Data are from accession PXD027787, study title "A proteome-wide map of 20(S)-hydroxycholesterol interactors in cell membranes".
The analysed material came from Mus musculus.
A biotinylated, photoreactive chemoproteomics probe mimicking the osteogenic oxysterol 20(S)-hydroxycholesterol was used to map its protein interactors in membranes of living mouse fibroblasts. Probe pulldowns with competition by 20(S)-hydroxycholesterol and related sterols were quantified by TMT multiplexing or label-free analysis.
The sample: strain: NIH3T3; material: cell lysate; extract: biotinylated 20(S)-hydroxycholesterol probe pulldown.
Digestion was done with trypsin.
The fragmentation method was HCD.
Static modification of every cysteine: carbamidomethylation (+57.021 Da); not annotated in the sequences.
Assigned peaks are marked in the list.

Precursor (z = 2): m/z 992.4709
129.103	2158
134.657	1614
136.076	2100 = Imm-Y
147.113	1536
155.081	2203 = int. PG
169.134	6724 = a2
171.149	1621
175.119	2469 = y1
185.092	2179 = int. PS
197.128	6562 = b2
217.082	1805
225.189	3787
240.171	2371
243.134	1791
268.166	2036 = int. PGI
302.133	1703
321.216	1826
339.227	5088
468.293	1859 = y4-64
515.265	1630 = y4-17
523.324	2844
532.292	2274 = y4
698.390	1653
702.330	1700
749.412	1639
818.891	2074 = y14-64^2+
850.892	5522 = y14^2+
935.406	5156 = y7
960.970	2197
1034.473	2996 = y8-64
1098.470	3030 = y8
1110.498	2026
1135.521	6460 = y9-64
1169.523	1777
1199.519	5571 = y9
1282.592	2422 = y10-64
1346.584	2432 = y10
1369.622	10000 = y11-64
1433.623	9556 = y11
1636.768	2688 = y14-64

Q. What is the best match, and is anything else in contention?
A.
#1 VPSPGISFTYCENPM(+15.99)IR (99%)

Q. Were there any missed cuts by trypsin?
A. No missed cleavages.

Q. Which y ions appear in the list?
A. y1, y4, y7, y8, y9, y10, y11 and y14.